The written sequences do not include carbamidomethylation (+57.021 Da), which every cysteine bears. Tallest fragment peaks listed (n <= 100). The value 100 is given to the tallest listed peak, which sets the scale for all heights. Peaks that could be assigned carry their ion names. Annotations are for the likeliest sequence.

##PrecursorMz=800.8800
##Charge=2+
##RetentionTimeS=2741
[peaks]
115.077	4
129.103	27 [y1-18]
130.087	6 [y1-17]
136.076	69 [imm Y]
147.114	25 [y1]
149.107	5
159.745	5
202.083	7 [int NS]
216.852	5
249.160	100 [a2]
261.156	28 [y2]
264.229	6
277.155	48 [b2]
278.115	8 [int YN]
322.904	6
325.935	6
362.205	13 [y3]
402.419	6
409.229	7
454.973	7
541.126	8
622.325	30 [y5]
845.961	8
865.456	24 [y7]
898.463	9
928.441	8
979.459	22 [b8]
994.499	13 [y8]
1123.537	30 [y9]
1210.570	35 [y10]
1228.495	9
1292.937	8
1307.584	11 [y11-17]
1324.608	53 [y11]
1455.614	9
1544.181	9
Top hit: LYNSEESRPYTNK
P(correct): 0.90
Competing matches: -
Modified residues: none; Chemical formula: C69H105N19O25; Precursor mass error: -4.7 ppm; Matched intensity: 82%; Bond coverage: 9 of 12; Protein: Cyclin-dependent kinase 12 (CDK12, Q9NYV4); Precursor neutral mass: 1599.745 Da; Order taken from the database: L1-Y2, S7-R8, P9-Y10

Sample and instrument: The material is from Homo sapiens. Experimental condition: strain: HEK293T; material: cells; method: Q Exactive, data-dependent MS/MS. Proteins were subjected to digestion with trypsin. Precursor fragmentation: HCD.